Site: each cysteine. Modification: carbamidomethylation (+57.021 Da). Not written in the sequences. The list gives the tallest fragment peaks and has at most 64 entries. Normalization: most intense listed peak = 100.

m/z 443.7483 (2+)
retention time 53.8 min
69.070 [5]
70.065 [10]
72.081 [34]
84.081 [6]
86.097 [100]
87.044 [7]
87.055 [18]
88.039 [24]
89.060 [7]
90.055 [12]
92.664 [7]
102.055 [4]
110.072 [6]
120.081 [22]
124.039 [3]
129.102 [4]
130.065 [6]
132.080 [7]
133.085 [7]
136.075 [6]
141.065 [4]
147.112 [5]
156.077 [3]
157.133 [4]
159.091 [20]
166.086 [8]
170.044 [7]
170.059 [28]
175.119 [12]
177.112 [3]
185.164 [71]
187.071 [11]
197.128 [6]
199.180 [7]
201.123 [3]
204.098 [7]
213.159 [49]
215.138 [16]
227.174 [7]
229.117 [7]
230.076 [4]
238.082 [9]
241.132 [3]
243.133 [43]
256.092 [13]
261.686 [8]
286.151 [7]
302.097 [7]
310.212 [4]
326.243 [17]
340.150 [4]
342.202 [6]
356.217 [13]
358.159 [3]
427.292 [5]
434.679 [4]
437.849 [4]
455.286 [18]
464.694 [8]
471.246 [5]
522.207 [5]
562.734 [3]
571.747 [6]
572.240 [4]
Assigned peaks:
y(1) +A: 90.055
y(2) +N: 204.098
b(2) +VI: 213.159
b(3) +L: 326.243
b(4) +E: 455.286
y(2)-17: 187.071
y(3)-17: 302.097
a(2): 185.164
a(4): 427.292
internal IL-28: 199.180
internal ID-28: 201.123
internal LE-28: 215.138
internal IL: 227.174
internal ID: 229.117
internal DN: 230.076
internal LE: 243.133
internal EID-18: 340.150
internal ILE: 356.217
internal EID: 358.159
internal LEID: 471.246
imm(V): 72.081
imm(L/I): 86.097
imm(N): 87.055
imm(D): 88.039
imm(E): 102.055
Rank 1: VILEIDNA (good, 95%)
Modifications: none
Mass error: +1.5 ppm
Explained intensity: 63%
Backbone bonds with an ion: 5 of 7
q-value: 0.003
Residues whose order the peaks leave open: V1-I2, I5-D6

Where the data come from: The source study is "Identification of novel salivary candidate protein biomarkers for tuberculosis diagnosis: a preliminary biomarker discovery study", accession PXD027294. This one is from Homo sapiens. The sample: material: saliva. Digestion enzyme: trypsin. The peptide ions were fragmented by HCD; the mass spectrometer was Q Exactive.